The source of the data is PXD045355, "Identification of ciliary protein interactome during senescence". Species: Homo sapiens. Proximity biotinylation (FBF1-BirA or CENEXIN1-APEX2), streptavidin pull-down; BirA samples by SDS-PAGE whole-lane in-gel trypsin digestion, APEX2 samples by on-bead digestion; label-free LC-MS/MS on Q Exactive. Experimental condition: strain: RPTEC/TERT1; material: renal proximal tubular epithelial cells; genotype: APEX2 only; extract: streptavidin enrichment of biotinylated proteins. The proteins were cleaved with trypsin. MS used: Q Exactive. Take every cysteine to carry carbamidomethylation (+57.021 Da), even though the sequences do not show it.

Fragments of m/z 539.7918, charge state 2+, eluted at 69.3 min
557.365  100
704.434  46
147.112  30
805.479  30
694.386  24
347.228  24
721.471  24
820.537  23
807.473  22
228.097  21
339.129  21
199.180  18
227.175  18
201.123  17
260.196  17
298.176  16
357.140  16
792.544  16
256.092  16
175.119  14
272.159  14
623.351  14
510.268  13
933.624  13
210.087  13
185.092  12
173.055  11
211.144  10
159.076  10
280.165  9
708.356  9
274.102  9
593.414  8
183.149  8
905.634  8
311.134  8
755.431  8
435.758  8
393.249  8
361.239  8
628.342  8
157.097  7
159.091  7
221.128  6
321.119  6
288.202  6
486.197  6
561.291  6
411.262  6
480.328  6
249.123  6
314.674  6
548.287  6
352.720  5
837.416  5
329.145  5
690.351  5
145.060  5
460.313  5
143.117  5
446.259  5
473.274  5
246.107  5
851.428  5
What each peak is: {"557.37": "y5", "704.43": "y6", "147.11": "y1", "805.48": "y7", "347.23": "y3", "260.20": "y2", "298.18": "internal-PLS", "357.14": "b4-H2O", "256.09": "b3-H2O", "173.06": "b2", "280.17": "internal-PLS-H2O", "274.10": "b3", "411.26": "internal-PLSL", "352.72": "y6^2", "145.06": "a2", "460.31": "y4", "473.27": "y9-H2O^2", "246.11": "a3"}
Proposed peptide: DGTTFPLSLK
Match confidence: 0.99
Lower-ranked matches: n/a
Modified residues: none; Elemental formula: C49H79N11O16; Calculated monoisotopic mass: 1077.5706 Da; Precursor mass error: -1.5 ppm; Share of listed intensity explained: 42%; Bonds covered: 8 of 9; Source protein: PAS domain-containing serine/threonine-protein kinase (PASK, Q96RG2); Location: 305-314; Taxon: Homo sapiens; Neutral mass: 1077.569 Da; Stretches of unproven order: D1-G2
Likely co-fragmented peptide: RPLLLQVLK, charge 2, m/z 540.37; its peaks: b4 480.33, b5 593.41, b6 721.47, b7 820.54, b8 933.62